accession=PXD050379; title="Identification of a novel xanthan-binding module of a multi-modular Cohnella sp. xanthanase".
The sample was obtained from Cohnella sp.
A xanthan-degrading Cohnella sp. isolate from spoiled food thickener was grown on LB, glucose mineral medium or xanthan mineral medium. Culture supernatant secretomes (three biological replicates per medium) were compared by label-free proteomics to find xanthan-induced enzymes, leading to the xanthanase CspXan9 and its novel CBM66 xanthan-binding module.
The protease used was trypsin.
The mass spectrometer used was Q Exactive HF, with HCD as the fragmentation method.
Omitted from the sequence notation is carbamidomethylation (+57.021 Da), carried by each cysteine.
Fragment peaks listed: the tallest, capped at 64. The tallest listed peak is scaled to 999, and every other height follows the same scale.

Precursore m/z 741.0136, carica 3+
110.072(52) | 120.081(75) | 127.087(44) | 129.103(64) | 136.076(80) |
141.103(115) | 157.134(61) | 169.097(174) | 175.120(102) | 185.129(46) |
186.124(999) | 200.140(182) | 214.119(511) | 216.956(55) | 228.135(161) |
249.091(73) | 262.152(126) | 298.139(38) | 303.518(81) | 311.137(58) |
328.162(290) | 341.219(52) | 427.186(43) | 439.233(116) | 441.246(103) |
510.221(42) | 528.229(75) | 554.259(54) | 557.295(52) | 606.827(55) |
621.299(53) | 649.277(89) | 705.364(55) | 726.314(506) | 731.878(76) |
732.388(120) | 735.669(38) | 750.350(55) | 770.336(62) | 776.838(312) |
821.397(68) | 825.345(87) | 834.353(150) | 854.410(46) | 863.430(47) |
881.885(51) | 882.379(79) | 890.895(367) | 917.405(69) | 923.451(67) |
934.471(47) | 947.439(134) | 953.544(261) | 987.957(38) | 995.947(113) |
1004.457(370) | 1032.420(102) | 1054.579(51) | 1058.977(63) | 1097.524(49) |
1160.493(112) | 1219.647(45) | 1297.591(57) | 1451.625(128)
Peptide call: NVNILDTPGHQDFSEDTYR (confidence 0.99)
Formula: C95H141N27O35; Bond coverage: 14 of 18; Protein match: Peptide chain release factor 3 (prfC, A0ABT6TLQ7); Neutral mass: 2220.019 Da; Order taken from the database: N1-V2, P8-G9, S14-E15, T17-Y18
Assignments: immonium H = 110.07, immonium F = 120.08, immonium Y = 136.08, y1 = 175.12, a2 = 186.12, internal NI-CO = 200.14, b2 = 214.12, internal NI = 228.14, b3-NH3 = 311.14, b3 = 328.16, internal NIL = 341.22, y3 = 439.23, b4 = 441.25, y4 = 554.26, y10(2+) = 649.28, y12(2+) = 726.31, y6 = 770.34, y13(2+) = 776.84, y14-H2O(2+) = 825.35, y14(2+) = 834.35, y15-H2O(2+) = 881.89, y15-NH3(2+) = 882.38, y15(2+) = 890.90, y7 = 917.41, y16(2+) = 947.44, y17-NH3(2+) = 995.95, y17(2+) = 1004.46, y8 = 1032.42, y9 = 1160.49, y12 = 1451.63